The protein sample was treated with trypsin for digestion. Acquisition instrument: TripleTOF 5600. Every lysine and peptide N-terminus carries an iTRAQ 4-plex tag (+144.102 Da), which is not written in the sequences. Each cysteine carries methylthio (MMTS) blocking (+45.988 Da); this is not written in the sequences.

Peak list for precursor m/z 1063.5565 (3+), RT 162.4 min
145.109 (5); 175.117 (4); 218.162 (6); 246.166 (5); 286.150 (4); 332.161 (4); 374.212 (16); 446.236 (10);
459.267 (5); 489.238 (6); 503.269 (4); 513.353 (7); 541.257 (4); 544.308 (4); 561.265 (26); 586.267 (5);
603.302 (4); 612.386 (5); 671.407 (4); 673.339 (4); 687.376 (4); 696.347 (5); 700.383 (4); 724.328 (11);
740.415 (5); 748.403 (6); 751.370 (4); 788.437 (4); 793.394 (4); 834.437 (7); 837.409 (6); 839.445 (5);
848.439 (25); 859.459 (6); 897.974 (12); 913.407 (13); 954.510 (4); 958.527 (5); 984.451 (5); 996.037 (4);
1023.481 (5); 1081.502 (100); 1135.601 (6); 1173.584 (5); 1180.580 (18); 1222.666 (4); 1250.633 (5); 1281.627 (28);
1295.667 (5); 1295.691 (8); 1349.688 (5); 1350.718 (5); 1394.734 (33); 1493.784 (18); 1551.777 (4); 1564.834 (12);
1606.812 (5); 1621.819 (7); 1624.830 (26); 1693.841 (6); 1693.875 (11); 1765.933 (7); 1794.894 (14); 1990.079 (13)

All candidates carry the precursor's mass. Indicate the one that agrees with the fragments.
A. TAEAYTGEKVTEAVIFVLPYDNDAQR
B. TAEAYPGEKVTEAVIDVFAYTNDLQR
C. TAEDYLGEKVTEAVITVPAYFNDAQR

The answer is C. A count of matched b and y ions gives 5 for A, 4 for B and 26 for C.

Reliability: very strong, 99%
Fragment annotation:
145.109: intact tag
175.117: y1
218.162: a1
286.150: y2-NH3
332.161: PAY internal
374.212: y3
446.236: b3
459.267: GEK internal
489.238: y4
541.257: y9++
561.265: b4
586.267: y5-NH3
724.328: b5
748.403: b11++
837.409: b6
839.445: b13-H2O++
848.439: b13++
897.974: b14++
913.407: y7
954.510: b15++
984.451: y8
996.037: b16-H2O++
1023.481: b8
1081.502: y9
1180.580: y10
1281.627: y11
1295.667: b9
1350.718: b22++
1394.734: b10
1493.784: y13
1564.834: y14
1606.812: b12-H2O
1624.830: b12
1693.841: y15
1794.894: y16